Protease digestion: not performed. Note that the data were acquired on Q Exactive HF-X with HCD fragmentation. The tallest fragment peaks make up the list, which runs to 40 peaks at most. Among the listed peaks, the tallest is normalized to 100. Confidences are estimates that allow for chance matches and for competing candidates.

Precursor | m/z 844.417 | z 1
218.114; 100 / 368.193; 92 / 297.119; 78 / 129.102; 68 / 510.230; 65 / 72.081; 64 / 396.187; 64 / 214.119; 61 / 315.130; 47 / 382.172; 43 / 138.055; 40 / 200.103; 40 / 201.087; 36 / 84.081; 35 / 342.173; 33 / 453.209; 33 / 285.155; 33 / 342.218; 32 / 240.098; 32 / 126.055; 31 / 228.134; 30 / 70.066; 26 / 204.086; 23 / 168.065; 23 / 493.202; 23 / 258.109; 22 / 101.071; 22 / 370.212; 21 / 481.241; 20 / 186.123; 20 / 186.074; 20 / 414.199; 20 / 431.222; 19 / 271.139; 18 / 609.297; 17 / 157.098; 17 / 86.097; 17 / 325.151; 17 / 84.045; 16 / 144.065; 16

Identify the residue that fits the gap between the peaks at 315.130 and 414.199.
A difference of 99.069 is observed; it matches valine (V), residue mass 99.068.

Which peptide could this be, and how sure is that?
EQGVGGVQA
Estimated confidence: 99%

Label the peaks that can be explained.
y2+	218.114
b6-H2O+	510.230
immonium V	72.081
b4-H2O+	396.187
int. GVG	214.119
b3+	315.130
y2-H2O+	200.103
b5-H2O+	453.209
int. QGV	285.155
b2+	258.109
immonium Q	101.071
b4+	414.199
y5+	431.222
int. GVGG	271.139
b7-H2O+	609.297
immonium E-H2O	84.045

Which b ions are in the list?
b2, b3 and b4.